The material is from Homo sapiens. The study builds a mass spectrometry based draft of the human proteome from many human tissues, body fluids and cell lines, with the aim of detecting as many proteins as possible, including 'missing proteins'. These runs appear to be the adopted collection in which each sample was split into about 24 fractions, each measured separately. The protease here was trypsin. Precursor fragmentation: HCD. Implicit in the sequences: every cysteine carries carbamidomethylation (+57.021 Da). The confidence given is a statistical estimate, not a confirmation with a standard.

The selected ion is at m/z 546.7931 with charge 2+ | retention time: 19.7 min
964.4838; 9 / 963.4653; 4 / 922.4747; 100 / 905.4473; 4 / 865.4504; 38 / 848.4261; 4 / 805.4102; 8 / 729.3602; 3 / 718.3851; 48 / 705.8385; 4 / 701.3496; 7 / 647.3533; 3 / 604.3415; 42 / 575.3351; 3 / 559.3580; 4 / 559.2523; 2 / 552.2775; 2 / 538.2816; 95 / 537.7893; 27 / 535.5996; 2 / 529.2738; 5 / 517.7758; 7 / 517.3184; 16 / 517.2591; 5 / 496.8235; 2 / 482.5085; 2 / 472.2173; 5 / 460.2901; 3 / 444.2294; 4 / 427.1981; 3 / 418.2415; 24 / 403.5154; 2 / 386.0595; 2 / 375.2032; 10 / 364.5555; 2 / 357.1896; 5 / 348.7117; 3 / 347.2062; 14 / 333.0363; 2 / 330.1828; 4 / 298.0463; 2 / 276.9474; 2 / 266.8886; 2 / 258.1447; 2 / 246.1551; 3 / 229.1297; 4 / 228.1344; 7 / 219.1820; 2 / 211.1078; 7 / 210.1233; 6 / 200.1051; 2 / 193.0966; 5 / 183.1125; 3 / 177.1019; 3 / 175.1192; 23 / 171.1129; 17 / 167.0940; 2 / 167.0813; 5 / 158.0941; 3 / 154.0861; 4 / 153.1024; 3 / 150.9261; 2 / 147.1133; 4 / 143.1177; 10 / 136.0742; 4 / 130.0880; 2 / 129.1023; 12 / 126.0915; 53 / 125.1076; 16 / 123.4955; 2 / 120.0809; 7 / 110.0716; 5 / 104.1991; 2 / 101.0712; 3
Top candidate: (+42.01)-KGFNSVATAR
Match confidence: high
Mods: acetylation on the N-terminus
Precursor mass error: -0.6 ppm
Intensity explained: 67%
Cleavages seen: 8 of 9
Taxon: Homo sapiens
Measured neutral mass: 1091.572 Da
Residues the ladder does not order: S5-V6
Peaks accounted for:
* 120.0809 = imm(F)
* 143.1177 = a1
* 158.0941 = y1-NH3
* 171.1129 = b1
* 175.1192 = y1
* 210.1233 = b2-H2O
* 211.1078 = b2-NH3
* 228.1344 = b2
* 229.1297 = y2-NH3
* 246.1551 = y2
* 258.1447 = int. SVA
* 347.2062 = y3
* 357.1896 = b3-H2O
* 375.2032 = b3
* 418.2415 = y4
* 472.2173 = b4-NH3
* 537.7893 = precursor-H2O++
* 538.2816 = precursor-NH3++
* 559.2523 = b5-NH3
* 604.3415 = y6
* 718.3851 = y7
* 729.3602 = b7-NH3
* 848.4261 = y8-NH3
* 865.4504 = y8
* 905.4473 = y9-NH3
* 922.4747 = y9